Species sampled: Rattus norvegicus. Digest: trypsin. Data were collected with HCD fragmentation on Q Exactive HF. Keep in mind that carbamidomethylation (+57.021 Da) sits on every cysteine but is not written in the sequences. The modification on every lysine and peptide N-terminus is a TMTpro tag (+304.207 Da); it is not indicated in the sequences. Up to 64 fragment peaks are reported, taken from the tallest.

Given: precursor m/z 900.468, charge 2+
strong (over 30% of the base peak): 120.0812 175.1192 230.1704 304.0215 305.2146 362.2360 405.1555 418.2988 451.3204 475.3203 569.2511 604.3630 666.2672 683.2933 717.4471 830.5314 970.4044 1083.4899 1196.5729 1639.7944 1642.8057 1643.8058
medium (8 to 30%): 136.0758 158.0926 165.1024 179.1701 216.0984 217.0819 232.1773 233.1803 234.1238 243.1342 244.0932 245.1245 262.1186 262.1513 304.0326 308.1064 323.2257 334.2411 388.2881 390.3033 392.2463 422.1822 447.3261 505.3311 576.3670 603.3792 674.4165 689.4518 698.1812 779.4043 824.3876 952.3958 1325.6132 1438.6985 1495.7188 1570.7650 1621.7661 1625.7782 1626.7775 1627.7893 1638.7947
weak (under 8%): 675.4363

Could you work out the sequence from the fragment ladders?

Precursor record: m/z 900.468 | charge 2+ | neutral mass 1798.921 Da.

y ions, from the C-terminus, starting at water plus a proton (19.018):
y1 175.1192: +156.1014 = R
y2 262.1513: +87.0321 = S
y3 422.1822: +160.0309 = C(+57.02)
y4 569.2511: +147.0689 = F
y5 683.2933: +114.0422 = N
y(n) 970.4044: +287.1111 = a gap that may be T + W (this step gives no order)
y(n) 1083.4899: +113.0855 = L/I
y(n) 1196.5729: +113.0830 = L/I
y(n) 1325.6132: +129.0403 = E
y(n) 1438.6985: +113.0853 = L/I
Remaining mass between the last y ion and MH+: 361.23 = G with the terminal +304.21

b series | from N-terminus | start H+ (1.007):
b1 362.2360: +361.2287 = G with the terminal +304.21
b2 475.3203: +113.0843 = L/I
b3 604.3630: +129.0427 = E
b4 717.4471: +113.0841 = L/I
b5 830.5314: +113.0843 = L/I

Combined: GLELL[287.1111 Da]NFCSR. These steps give only the mass of each gap. Read L as L or I.

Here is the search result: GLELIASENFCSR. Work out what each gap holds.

Gap 287.1111 -> ASE (287.112)
The peptide's calculated mass is 1798.921 Da.

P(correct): 99%
Matched peaks:
120.0812 immonium F
158.0926 y1-NH3
175.1192 y1
216.0984 int(EN-CO)
217.0819 int(SE)
234.1238 int(NF-CO)
243.1342 int(LE)
244.0932 int(EN)
245.1245 y2-NH3
262.1186 int(NF)
262.1513 y2
305.2146 whole tag
308.1064 int(FC)
334.2411 a1
362.2360 b1
405.1555 y3-NH3
422.1822 y3
447.3261 a2
475.3203 b2
569.2511 y4
576.3670 a3
604.3630 b3
666.2672 y5-NH3
683.2933 y5
689.4518 a4
717.4471 b4
830.5314 b5
952.3958 y8-H2O
970.4044 y8
1083.4899 y9
1196.5729 y10
1325.6132 y11
1438.6985 y12